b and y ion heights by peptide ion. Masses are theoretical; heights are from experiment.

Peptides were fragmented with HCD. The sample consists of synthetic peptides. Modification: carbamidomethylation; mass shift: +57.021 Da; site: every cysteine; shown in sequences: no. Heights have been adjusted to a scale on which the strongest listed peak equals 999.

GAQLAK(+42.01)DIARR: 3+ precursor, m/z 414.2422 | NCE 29
(129.066, 180) (b2)
(175.119, 100) (y1)
(257.124, 100) (b3)
(258.174, 210) (y4++)
(315.688, 80) (y5++)
(400.741, 210) (y6++)
(402.257, 20) (y3)
(436.259, 869) (y7++)
(492.801, 999) (y8++)
(515.341, 60) (y4)
(556.830, 450) (y9++)
(630.368, 20) (y5)

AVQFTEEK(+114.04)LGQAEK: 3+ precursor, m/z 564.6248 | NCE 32
(147.113, 170) (y1)
(171.113, 450) (b2)
(299.171, 190) (b3)
(347.193, 260) (y3)
(444.251, 40) (y7++)
(446.240, 40) (b4)
(475.251, 90) (y4)
(532.273, 999) (y5)
(573.293, 40) (y9++)
(623.817, 160) (y10++)
(645.357, 699) (y6)
(697.352, 210) (y11++)
(761.381, 50) (y12++)
(887.495, 230) (y7)
(1016.537, 260) (y8)
(1145.580, 160) (y9)
(1246.627, 260) (y10)

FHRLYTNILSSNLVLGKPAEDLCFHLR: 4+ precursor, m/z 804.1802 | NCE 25
(466.741, 500) (b7++)
(523.283, 999) (b8++)
(579.825, 500) (b9++)
(721.864, 500) (y12++)
(723.878, 250) (b12++)
(778.406, 749) (y13++)
(780.420, 749) (b13++)
(827.940, 749) (y14++)
(884.482, 250) (y15++)
(941.504, 500) (y16++)
(1028.536, 749) (y18++)
(1085.078, 250) (y19++)
(1257.604, 250) (y10)

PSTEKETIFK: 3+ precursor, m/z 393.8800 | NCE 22
(147.113, 180) (y1)
(185.092, 90) (b2)
(204.136, 20) (y3++)
(254.660, 20) (y4++)
(286.140, 30) (b3)
(294.181, 210) (y2)
(319.181, 10) (y5++)
(336.664, 140) (b6++)
(383.229, 40) (y6++)
(387.187, 90) (b7++)
(407.265, 70) (y3)
(415.182, 130) (b4)
(443.729, 40) (b8++)
(498.274, 270) (y8++)
(508.313, 240) (y4)
(517.264, 30) (b9++)
(541.790, 999) (y9++)
(543.277, 60) (b5)
(637.356, 150) (y5)
(672.320, 20) (b6)
(773.368, 20) (b7)
(886.452, 30) (b8)
(894.493, 30) (y7)

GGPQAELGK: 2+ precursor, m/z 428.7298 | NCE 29
(115.050, 20) (b2)
(147.113, 280) (y1)
(204.134, 200) (y2)
(212.103, 50) (b3)
(317.218, 150) (y3)
(371.708, 999) (y7++)
(400.219, 70) (y8++)
(446.261, 90) (y4)
(517.298, 350) (y5)
(645.357, 170) (y6)
(742.409, 100) (y7)

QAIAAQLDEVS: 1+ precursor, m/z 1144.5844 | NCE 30
(200.103, 939) (b2)
(313.187, 999) (b3)
(384.224, 760) (b4)
(455.261, 850) (b5)
(583.320, 969) (b6)
(696.404, 239) (b7)
(811.431, 358) (b8)
(940.473, 388) (b9)

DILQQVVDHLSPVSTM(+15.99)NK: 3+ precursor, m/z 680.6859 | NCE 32
(147.113, 100) (y1)
(229.118, 999) (b2)
(261.156, 130) (y2)
(342.202, 200) (b3)
(396.700, 220) (y7++)
(408.191, 80) (y3)
(440.216, 40) (y8++)
(470.261, 70) (b4)
(509.239, 90) (y4)
(524.775, 60) (b9++)
(565.287, 100) (y10++)
(596.271, 300) (y5)
(598.320, 50) (b5)
(622.801, 80) (y11++)
(672.335, 210) (y12++)
(695.339, 100) (y6)
(697.388, 60) (b6)
(721.869, 190) (y13++)
(785.898, 330) (y14++)
(792.392, 699) (y7)
(796.456, 30) (b7)
(849.928, 260) (y15++)
(879.424, 380) (y8)
(890.451, 90) (b16++)
(906.470, 519) (y16++)
(992.508, 110) (y9)
(1048.542, 50) (b9)
(1129.567, 80) (y10)
(1244.594, 90) (y11)
(1248.658, 80) (b11)
(1343.662, 40) (y12)

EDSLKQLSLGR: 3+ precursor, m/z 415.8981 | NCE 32
(175.119, 200) (y1)
(216.632, 10) (y4++)
(232.140, 450) (y2)
(245.077, 40) (b2)
(332.109, 20) (b3)
(345.224, 559) (y3)
(401.251, 130) (y7++)
(432.257, 999) (y4)
(457.793, 20) (y8++)
(501.309, 30) (y9++)
(545.341, 310) (y5)
(558.822, 30) (y10++)
(673.399, 240) (y6)
(701.346, 40) (b6)
(801.494, 70) (y7)

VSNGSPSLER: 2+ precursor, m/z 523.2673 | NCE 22
(175.119, 60) (y1)
(187.108, 300) (b2)
(301.151, 50) (b3)
(304.162, 40) (y2)
(358.172, 90) (b4)
(430.217, 280) (y8++)
(445.204, 170) (b5)
(473.733, 230) (y9++)
(504.278, 20) (y4)
(601.330, 999) (y5)
(688.362, 190) (y6)
(745.384, 360) (y7)
(859.427, 470) (y8)
(946.459, 250) (y9)

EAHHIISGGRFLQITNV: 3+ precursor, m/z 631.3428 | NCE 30
(118.086, 130) (y1)
(232.129, 300) (y2)
(294.648, 20) (b5++)
(333.177, 100) (y3)
(338.146, 200) (b3)
(351.190, 50) (b6++)
(394.706, 10) (b7++)
(446.261, 10) (y4)
(475.205, 190) (b4)
(529.778, 40) (b10++)
(588.289, 250) (b5)
(603.312, 70) (b11++)
(659.854, 170) (b12++)
(701.373, 100) (b6)
(723.884, 999) (b13++)
(780.426, 320) (b14++)
(788.405, 60) (b7)
(830.950, 160) (b15++)
(887.971, 120) (b16++)
(1318.702, 10) (b12)
(1446.760, 10) (b13)

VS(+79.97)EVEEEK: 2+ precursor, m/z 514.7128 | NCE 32
(147.113, 549) (y1)
(267.074, 200) (b2)
(276.155, 789) (y2)
(317.158, 70) (y5++)
(396.117, 60) (b3)
(405.198, 450) (y3)
(534.241, 949) (y4)
(633.309, 999) (y5)
(762.352, 509) (y6)
(929.350, 460) (y7)